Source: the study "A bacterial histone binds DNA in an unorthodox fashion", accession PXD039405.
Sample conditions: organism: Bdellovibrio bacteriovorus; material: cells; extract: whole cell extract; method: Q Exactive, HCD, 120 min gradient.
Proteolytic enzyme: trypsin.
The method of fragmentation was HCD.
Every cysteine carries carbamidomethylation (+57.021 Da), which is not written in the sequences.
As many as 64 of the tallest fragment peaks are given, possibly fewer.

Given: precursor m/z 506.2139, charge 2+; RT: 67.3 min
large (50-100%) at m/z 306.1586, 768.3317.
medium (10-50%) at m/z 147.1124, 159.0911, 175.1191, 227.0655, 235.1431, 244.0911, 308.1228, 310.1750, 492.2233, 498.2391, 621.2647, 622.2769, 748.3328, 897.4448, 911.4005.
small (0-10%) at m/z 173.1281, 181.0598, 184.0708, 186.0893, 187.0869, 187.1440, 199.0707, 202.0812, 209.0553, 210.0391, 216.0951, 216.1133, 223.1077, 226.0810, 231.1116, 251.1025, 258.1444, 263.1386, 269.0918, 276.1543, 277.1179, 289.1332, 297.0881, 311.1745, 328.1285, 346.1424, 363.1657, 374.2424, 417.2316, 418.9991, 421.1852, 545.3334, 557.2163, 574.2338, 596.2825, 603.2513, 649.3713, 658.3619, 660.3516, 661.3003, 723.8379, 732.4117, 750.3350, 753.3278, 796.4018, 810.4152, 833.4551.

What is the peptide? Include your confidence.
#1 DQFEADMR (99%)

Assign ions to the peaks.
{"y1": 175.12, "y2": 306.16, "y3": 421.19, "y4": 492.22, "y5": 621.26, "y6": 768.33, "b2": 244.09, "y2-NH3": 289.13, "y5-H2O": 603.25, "b2-H2O": 226.08, "b2-NH3": 227.07, "a2": 216.10, "a3": 363.17, "internal FE": 277.12}
Probable second peptide in the scan: VYSYGMYK (2+, m/z 505.74): y1 147.11, b2 263.14, y2 310.18, y4 498.24, y5 661.30, y6 748.33, y7 911.40